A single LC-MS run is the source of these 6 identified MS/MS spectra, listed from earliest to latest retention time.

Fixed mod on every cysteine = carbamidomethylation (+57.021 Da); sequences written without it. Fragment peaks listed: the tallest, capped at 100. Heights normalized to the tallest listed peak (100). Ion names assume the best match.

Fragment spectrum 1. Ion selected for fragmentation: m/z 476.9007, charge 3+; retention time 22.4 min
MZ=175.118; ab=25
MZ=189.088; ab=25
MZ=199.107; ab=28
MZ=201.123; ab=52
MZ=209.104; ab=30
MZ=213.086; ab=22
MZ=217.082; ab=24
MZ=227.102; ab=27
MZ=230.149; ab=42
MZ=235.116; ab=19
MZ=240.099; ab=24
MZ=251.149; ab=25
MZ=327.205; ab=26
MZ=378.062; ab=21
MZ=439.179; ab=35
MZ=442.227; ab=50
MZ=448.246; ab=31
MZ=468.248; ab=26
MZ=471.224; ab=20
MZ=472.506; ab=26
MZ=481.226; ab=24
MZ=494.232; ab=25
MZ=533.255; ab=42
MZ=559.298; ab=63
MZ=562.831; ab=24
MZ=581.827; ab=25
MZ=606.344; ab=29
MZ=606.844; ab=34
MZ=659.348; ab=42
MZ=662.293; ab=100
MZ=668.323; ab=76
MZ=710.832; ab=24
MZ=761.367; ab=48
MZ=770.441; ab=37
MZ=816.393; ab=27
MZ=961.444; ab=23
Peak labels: [(230.149, "b2+"), (327.205, "b3+"), (439.179, "int. PDPE"), (442.227, "b4+"), (471.224, "p-NH3+++"), (494.232, "y8++"), (533.255, "y4+"), (662.293, "y5+"), (668.323, "b6+"), (761.367, "y6+")]
Best hit: TKPDPEVEEQEK
Conf.: near certain

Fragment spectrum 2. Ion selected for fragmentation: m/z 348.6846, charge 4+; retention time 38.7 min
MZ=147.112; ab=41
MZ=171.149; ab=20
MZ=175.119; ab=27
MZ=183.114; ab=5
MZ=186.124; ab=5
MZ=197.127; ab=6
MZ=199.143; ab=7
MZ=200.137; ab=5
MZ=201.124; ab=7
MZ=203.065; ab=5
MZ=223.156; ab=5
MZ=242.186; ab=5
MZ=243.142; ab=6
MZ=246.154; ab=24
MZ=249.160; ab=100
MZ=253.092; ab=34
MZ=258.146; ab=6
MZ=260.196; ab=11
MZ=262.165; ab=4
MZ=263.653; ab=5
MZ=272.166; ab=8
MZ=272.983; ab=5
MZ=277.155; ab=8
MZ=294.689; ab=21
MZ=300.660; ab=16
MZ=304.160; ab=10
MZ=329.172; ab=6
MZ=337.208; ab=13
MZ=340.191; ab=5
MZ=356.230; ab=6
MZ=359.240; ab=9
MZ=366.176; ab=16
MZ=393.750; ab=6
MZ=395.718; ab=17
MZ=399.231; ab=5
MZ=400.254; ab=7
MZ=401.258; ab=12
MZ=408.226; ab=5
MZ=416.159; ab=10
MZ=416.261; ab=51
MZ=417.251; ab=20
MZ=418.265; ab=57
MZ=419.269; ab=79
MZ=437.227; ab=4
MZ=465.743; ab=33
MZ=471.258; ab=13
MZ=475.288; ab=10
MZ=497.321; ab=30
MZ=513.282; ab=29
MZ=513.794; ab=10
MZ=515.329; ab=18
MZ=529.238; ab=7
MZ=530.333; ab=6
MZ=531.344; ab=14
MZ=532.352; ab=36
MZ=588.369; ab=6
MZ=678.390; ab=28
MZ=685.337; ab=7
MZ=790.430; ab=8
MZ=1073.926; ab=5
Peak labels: [(147.112, "y1+"), (243.142, "b3+"), (258.146, "y2-H2O+"), (294.689, "y5++"), (356.230, "b4+"), (395.718, "y7++"), (471.258, "b5+"), (475.288, "y4+"), (588.369, "y5+"), (790.430, "y7+")]
Best hit: GGKLDMSDLKAEK
Conf.: very likely

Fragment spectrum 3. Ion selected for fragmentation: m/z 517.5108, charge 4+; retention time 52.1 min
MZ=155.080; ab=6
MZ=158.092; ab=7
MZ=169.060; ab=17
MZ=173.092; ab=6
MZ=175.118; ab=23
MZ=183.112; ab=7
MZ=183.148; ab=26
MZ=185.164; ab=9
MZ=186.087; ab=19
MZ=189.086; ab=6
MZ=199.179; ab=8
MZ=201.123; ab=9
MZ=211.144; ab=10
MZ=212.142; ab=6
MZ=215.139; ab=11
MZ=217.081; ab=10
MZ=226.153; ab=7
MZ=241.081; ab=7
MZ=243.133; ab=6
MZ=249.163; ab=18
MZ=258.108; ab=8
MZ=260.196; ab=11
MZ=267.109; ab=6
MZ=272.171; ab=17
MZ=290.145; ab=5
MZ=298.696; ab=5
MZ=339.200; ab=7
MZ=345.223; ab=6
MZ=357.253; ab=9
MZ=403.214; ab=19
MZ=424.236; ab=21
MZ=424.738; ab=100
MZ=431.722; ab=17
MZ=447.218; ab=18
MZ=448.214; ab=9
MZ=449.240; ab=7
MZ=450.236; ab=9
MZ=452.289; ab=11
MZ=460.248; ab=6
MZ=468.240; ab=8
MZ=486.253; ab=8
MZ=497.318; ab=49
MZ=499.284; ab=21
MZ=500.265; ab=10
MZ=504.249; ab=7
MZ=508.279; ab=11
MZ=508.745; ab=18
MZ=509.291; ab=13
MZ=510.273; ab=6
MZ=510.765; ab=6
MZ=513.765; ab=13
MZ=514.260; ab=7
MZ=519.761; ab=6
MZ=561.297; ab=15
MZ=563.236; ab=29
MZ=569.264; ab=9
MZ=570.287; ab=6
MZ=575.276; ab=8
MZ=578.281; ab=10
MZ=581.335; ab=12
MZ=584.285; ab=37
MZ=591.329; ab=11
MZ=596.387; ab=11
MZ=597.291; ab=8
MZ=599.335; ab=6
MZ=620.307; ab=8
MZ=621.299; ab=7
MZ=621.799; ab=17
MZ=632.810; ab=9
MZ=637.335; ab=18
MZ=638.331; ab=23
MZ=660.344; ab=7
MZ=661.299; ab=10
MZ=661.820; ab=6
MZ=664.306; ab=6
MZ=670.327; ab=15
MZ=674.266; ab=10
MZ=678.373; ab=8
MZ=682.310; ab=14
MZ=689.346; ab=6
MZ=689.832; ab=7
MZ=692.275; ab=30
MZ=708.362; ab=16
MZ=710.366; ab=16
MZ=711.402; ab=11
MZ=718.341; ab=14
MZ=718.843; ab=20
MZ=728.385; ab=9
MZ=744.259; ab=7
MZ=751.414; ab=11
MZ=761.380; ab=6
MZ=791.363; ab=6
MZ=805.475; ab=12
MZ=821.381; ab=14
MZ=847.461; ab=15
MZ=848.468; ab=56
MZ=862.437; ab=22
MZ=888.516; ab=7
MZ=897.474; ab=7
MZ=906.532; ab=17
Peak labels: [(158.092, "y1-NH3+"), (175.118, "y1+"), (201.123, "a2+"), (249.163, "y4++"), (272.171, "y2+"), (298.696, "y5++"), (339.200, "b3-H2O+"), (447.218, "y12+++"), (449.240, "y8++"), (452.289, "b4-H2O+"), (497.318, "y4+"), (513.765, "y9++"), (578.281, "y10++"), (581.335, "b5-H2O+"), (596.387, "y5+"), (599.335, "b5+"), (621.799, "y11++"), (661.820, "y12-NH3++"), (670.327, "y12++"), (710.366, "b6-H2O+"), (711.402, "y6+"), (728.385, "b6+"), (897.474, "y8+")]
Best hit: EVKIEEPSEEDADVPKPR
Conf.: near certain

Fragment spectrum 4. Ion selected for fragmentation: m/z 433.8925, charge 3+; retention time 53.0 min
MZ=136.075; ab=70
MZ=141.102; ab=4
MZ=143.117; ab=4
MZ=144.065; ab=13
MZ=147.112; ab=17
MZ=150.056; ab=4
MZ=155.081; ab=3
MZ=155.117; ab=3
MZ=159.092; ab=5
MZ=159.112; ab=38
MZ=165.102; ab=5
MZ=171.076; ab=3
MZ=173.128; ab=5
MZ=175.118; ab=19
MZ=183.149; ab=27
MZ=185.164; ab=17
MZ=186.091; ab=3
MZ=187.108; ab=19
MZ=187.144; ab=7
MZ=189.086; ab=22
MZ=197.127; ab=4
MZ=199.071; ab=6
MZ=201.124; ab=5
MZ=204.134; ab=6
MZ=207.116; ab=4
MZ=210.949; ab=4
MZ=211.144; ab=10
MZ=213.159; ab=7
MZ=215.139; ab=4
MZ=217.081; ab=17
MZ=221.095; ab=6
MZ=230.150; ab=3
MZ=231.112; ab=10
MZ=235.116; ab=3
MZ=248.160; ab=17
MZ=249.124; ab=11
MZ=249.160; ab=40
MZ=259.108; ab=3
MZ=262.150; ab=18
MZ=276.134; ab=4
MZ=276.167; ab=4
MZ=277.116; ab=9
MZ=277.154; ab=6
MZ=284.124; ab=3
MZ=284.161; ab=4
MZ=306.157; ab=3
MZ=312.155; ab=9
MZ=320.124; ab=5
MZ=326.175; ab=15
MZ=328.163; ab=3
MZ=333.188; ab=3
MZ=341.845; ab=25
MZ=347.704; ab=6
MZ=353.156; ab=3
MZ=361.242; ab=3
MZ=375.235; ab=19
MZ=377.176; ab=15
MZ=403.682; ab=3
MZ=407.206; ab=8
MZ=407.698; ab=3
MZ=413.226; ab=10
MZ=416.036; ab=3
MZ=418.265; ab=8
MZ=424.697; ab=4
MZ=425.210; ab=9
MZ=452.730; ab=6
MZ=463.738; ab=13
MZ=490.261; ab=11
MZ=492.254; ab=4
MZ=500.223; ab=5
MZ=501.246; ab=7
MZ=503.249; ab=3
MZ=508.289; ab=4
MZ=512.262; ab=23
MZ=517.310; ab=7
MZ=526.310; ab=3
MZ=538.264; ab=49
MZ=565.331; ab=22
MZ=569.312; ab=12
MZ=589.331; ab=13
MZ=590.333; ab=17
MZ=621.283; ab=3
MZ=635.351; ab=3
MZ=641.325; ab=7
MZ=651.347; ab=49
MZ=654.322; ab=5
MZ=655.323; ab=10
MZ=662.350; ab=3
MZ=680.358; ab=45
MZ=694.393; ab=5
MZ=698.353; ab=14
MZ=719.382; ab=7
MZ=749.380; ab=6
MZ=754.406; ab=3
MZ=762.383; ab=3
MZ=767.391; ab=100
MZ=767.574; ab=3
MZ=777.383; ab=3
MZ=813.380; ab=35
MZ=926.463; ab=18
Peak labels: [(136.075, "imm. Y"), (175.118, "y1+"), (207.116, "y3++"), (249.160, "a2+"), (276.167, "y2+"), (277.154, "b2+"), (341.845, "y9+++"), (413.226, "y3+"), (463.738, "y8++"), (512.262, "y9++"), (569.312, "y5+"), (698.353, "y6+"), (813.380, "y7+"), (926.463, "y8+")]
Best hit: YLPLDEGVHTR
Conf.: near certain

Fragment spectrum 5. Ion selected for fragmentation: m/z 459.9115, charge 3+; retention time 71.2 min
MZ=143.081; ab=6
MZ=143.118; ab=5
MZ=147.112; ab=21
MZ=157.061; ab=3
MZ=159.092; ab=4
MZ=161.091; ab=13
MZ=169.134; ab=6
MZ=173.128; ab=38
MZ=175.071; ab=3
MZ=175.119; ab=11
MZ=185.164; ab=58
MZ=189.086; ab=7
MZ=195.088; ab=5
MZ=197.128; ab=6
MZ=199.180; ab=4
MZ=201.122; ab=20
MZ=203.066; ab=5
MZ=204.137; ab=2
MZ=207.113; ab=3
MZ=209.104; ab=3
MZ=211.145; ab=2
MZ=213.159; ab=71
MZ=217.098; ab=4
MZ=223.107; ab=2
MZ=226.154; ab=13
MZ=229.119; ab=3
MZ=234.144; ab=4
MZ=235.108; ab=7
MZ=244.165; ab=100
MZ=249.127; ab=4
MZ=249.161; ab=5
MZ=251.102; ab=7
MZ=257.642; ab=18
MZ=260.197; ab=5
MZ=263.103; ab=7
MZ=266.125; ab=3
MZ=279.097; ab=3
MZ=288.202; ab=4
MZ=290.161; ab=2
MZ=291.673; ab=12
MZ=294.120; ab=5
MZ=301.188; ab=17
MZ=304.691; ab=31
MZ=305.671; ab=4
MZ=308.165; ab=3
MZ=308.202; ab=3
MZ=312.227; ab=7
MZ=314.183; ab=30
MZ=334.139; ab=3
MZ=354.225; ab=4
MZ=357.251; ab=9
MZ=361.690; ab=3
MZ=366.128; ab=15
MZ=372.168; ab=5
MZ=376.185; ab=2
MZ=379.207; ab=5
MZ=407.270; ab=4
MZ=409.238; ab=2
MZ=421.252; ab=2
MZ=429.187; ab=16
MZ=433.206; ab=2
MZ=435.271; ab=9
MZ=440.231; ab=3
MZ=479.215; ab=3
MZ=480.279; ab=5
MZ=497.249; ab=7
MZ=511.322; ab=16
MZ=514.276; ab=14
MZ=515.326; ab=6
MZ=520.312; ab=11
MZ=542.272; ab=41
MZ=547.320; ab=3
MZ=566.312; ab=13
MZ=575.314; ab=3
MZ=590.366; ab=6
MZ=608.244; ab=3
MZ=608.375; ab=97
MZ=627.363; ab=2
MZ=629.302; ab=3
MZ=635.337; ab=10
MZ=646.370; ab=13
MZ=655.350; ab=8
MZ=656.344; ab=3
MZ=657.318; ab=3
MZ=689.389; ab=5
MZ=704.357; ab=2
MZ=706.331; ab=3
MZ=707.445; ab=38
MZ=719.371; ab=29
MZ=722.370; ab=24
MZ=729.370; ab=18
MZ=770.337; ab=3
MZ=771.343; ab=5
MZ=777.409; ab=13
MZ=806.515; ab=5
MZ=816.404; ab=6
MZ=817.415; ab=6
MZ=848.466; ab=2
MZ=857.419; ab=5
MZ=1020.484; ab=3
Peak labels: [(147.112, "y1+"), (207.113, "a2+"), (217.098, "b2-H2O+"), (226.154, "y2-H2O+"), (235.108, "b2+"), (244.165, "y2+"), (266.125, "int. AHG"), (357.251, "y3+"), (361.690, "y6++"), (366.128, "int. SDY"), (372.168, "b3+"), (379.207, "int. AHGL"), (421.252, "int. HGLI"), (429.187, "b4+"), (479.215, "int. ISDY"), (514.276, "a5+"), (520.312, "y4+"), (542.272, "b5+"), (627.363, "a6+"), (635.337, "y5+"), (655.350, "b6+"), (704.357, "y6-H2O+"), (722.370, "y6+"), (857.419, "b8+"), (1020.484, "b9+")]
Best hit: YAHGLISDYIPK with an M+1 precursor
Conf.: very likely
Probably mixed in: IVVPPLPGK [z=2] - b2+ 213.159, y3+ 301.188, b3+ 312.227, y5+ 511.322, y6+ 608.375, y7+ 707.445, y8+ 806.515

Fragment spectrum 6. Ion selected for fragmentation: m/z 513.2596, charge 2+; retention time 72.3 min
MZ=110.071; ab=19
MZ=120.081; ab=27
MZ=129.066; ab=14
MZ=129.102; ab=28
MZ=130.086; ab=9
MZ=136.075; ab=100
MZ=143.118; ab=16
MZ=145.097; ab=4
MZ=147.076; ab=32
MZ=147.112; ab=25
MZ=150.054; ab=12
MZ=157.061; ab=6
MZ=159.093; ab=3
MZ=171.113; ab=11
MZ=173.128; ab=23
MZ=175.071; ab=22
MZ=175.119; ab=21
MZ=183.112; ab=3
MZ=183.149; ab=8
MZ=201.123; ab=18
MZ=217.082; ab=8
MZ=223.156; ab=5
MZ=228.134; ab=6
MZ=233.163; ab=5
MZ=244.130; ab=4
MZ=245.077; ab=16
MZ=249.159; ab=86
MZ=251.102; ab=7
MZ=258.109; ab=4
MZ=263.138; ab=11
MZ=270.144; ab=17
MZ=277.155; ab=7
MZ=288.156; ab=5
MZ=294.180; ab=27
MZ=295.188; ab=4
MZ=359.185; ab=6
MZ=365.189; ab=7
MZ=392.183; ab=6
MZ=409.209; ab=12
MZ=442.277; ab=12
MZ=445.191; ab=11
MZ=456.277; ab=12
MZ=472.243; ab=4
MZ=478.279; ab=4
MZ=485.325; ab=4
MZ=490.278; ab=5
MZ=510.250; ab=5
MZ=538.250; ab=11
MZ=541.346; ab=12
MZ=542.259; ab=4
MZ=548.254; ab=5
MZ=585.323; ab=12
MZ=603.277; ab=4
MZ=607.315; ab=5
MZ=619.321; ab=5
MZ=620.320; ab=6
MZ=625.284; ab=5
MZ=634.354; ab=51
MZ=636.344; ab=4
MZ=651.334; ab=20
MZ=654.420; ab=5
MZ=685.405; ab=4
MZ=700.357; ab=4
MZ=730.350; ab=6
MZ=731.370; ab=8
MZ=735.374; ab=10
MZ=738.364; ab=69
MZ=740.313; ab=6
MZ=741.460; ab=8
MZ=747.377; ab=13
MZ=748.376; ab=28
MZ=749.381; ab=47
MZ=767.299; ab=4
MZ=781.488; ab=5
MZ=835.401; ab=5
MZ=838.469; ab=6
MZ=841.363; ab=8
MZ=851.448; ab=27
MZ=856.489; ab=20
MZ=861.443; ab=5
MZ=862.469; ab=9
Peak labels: [(120.081, "imm. F"), (129.102, "y1-H2O+"), (130.086, "y1-NH3+"), (147.076, "a2+"), (147.112, "y1+"), (157.061, "b2-H2O+"), (175.071, "b2+"), (270.144, "b3-H2O+"), (277.155, "y2-NH3+"), (288.156, "b3+"), (294.180, "y2+"), (392.183, "y3-NH3+"), (409.209, "y3+"), (445.191, "int. SLED"), (538.250, "y4+"), (651.334, "y5+"), (738.364, "y6+"), (851.448, "y7+")]
Best hit: SSLSLEDFK
Conf.: near certain

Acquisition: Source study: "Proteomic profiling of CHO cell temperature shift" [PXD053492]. In terms of species, the sample is from Cricetulus griseus. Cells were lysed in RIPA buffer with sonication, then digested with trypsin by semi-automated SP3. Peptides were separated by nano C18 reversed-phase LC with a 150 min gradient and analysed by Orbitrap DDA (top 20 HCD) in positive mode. The sample was digested using trypsin. MS instrument: Orbitrap Eclipse | fragmentation: HCD.